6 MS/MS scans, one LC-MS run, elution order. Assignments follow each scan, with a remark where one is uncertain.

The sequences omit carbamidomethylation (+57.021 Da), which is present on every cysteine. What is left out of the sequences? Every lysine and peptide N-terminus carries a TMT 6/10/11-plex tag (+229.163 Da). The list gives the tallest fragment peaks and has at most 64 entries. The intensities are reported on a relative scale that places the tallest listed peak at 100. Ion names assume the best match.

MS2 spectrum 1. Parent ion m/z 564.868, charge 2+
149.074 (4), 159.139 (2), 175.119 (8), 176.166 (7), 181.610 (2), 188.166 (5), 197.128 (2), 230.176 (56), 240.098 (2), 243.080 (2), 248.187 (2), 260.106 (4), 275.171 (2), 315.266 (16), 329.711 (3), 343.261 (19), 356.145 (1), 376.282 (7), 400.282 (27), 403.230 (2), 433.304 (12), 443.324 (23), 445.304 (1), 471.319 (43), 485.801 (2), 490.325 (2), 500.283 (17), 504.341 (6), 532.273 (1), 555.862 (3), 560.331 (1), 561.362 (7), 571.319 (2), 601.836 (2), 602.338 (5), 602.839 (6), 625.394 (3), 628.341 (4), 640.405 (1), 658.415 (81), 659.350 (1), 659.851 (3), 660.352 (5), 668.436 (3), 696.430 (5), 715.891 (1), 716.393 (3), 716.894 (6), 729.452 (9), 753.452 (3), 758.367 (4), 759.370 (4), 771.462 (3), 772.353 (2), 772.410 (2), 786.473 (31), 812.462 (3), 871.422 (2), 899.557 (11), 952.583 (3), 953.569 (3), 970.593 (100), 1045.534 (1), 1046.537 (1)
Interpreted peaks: no assignments
Peptide: unidentified

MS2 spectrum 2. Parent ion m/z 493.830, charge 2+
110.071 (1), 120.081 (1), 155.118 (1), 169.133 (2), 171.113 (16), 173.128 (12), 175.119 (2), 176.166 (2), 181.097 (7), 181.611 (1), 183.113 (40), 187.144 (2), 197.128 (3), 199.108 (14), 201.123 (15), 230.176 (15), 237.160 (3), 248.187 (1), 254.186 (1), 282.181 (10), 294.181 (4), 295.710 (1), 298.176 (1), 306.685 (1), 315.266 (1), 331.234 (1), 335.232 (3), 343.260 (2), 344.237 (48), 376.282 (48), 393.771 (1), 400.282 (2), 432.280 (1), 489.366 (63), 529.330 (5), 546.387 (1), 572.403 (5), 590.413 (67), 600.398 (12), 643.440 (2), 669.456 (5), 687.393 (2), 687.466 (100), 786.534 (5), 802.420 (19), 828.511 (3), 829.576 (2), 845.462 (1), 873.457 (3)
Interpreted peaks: no assignments
Peptide: not identified

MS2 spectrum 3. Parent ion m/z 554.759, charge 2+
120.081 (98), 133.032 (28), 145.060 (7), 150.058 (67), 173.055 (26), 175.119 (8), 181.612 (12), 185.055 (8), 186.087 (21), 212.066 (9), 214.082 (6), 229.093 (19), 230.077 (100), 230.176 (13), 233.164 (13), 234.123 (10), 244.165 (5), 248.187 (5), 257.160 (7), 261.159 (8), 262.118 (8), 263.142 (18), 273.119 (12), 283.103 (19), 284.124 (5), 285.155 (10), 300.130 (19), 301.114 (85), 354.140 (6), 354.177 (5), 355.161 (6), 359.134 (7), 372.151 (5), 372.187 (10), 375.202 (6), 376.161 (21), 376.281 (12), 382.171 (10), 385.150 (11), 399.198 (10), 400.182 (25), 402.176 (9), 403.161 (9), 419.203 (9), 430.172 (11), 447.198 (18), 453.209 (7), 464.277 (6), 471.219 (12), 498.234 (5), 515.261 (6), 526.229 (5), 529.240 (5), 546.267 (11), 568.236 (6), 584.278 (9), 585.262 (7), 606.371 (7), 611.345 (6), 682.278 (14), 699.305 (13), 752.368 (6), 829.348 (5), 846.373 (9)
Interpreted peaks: no assignments
Peptide: unidentified

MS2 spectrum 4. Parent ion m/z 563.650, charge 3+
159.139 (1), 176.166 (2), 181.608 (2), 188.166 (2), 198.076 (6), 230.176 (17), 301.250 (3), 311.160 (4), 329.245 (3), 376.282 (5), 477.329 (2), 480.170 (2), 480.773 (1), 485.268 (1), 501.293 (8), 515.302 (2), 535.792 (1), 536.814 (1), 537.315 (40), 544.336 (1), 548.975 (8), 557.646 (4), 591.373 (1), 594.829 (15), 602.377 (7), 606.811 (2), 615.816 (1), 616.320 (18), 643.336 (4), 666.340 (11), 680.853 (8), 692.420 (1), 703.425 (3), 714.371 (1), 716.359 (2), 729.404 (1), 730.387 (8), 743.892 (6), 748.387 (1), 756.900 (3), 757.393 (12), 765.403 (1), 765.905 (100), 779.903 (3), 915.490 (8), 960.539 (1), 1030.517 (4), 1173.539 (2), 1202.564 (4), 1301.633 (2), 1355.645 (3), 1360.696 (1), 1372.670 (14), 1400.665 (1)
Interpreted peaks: no assignments
Peptide: unassigned

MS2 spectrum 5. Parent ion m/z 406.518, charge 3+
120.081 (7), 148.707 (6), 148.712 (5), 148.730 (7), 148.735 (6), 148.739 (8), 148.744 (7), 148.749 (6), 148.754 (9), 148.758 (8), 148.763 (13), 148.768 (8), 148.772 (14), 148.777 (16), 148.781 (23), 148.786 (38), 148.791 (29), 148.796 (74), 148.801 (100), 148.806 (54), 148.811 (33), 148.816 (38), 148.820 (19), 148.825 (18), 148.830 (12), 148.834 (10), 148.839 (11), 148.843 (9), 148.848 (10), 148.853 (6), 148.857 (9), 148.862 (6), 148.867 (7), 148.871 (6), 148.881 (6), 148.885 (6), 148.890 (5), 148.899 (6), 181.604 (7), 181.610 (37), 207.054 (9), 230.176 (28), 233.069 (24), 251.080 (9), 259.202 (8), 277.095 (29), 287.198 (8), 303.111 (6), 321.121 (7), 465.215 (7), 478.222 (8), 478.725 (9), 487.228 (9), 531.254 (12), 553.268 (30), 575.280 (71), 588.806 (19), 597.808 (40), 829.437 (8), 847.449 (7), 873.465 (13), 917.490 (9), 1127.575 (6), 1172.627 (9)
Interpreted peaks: no assignments
Peptide: unidentified

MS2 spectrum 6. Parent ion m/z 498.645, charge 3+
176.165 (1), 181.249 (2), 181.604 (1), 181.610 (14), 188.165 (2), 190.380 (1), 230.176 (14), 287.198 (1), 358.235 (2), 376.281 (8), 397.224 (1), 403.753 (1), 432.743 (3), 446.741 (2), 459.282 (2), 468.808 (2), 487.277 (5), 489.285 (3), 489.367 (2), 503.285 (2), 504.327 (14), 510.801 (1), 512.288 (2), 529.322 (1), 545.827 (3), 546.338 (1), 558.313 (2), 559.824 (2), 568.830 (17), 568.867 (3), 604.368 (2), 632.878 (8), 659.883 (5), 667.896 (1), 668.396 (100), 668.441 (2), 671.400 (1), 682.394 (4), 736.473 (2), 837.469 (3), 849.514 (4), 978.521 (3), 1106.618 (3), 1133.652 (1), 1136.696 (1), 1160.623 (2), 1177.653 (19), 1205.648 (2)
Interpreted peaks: whole tag = 230.176 | y6²⁺ = 504.327 | y1 = 376.281 | b2 = 487.277 | b1 = 358.235 | a2 = 459.282 | y2 = 489.367 | y7 = 1136.696
Peptide: QEYELIIK (0.40)

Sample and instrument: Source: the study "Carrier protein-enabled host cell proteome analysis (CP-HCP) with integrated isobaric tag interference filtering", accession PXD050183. Species of origin: Escherichia coli. Sample conditions: strain: DH5-alpha; material: cell lysate digest; medium: LB broth. Digest: trypsin. Tandem mass spectra were obtained on Orbitrap Fusion by means of HCD fragmentation.